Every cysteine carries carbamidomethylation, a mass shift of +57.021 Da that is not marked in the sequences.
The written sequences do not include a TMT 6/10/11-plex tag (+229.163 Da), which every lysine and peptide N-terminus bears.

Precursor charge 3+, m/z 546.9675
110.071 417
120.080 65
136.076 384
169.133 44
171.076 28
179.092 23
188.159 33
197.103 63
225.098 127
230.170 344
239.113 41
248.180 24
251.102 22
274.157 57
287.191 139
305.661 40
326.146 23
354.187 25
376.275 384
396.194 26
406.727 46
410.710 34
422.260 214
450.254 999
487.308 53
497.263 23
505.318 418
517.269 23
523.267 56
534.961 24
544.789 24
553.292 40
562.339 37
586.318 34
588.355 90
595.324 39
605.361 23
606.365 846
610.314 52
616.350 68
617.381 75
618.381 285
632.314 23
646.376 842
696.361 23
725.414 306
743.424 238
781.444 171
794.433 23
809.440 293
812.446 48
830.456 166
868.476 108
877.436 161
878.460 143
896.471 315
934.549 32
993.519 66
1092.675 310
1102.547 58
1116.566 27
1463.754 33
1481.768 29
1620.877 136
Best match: GYPVYSHTEK, firm
Calculated mass: 1637.8819 Da; Precursor error: -0.8 ppm; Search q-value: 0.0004; Stretches of unproven order: P3-V4
Annotated peaks:
imm. H	110.07
imm. Y	136.08
int. SH-28	197.10
int. SH	225.10
intact tag	230.17
int. HT	239.11
int. YS	251.10
b1	287.19
int. SHT	326.15
y1	376.28
y5-18(2+)	406.73
a2	422.26
b2	450.25
y2-18	487.31
y6(2+)	497.26
y2	505.32
b7(2+)	517.27
y8-18(2+)	586.32
y3-18	588.36
y8(2+)	595.32
y3	606.37
a4	618.38
b9(2+)	632.31
b4	646.38
y4-18	725.41
y4	743.42
a5	781.44
b5	809.44
y5-18	812.45
y5	830.46
a6	868.48
b6-18	878.46
b6	896.47
y6	993.52
b8-18	1116.57

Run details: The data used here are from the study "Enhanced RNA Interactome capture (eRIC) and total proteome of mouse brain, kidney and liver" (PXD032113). Source species: Mus musculus. Sample details: strain: C57BL/6J; genotype: wild type. Protease for the digest: trypsin. Acquisition instrument: Orbitrap Fusion Lumos.